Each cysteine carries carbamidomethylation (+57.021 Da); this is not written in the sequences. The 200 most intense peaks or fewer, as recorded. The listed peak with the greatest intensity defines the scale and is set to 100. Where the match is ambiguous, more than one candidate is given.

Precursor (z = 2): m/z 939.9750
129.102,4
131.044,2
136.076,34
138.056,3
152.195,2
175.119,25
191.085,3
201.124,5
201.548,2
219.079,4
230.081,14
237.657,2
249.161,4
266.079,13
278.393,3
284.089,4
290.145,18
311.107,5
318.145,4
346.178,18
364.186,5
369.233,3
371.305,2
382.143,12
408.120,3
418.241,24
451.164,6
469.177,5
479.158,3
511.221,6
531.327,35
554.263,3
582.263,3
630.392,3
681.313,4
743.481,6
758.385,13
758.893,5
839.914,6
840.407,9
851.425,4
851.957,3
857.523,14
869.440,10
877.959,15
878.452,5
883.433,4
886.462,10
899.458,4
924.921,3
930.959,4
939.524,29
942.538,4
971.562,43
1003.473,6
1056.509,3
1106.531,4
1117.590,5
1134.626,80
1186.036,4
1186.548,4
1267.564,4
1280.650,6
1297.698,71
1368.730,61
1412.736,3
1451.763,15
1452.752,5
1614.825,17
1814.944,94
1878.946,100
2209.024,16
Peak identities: 175.119 = y1, 290.145 = y2, 418.241 = y3, 531.327 = y4, 630.392 = y5, 743.481 = y6, 857.523 = y7, 971.562 = y8, 1134.626 = y9, 1297.698 = y10, 1368.730 = y11, 758.385 = y12^2+, 839.914 = y13^2+, 883.433 = y14^2+, 201.124 = b2, 364.186 = b3, 511.221 = b4, 582.263 = b5, 1117.590 = y9-NH3, 1280.650 = y10-NH3, 1451.763 = y12-CH4SO, 1614.825 = y13-CH4SO, 346.178 = b3-H2O, 554.263 = a5, 930.959 = prec-H2O^2+, 1878.946 = prec, 191.085 = int M(ox)A-CO, 219.079 = int M(ox)A, 311.107 = int YM(ox), 382.143 = int YM(ox)A, 469.177 = int SYM(ox)A, 136.076 = imm Y, 758.893 = y12^2+ iso1
Interpretation: LSYM(ox)AYYNNLVLKDR
Assignment confidence: high, 99%
Mods: oxidation on M4
Elemental formula: C85H131N21O25S
Calculated monoisotopic mass: 1877.9346 Da
Explained intensity: 68%
Bonds covered: 14 of 14
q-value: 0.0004
Protein match: Vitellogenin (NEMVEDRAFT_v1g205229, A7S177)
Stretches of unproven order: none

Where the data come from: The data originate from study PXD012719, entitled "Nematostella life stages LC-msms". Taxonomy: Nematostella vectensis. Proteins were cut into peptides with trypsin. Instrument of acquisition: Q Exactive. The peak lists were processed by MaxQuant, which moves fragments of known charge to their 1+ m/z.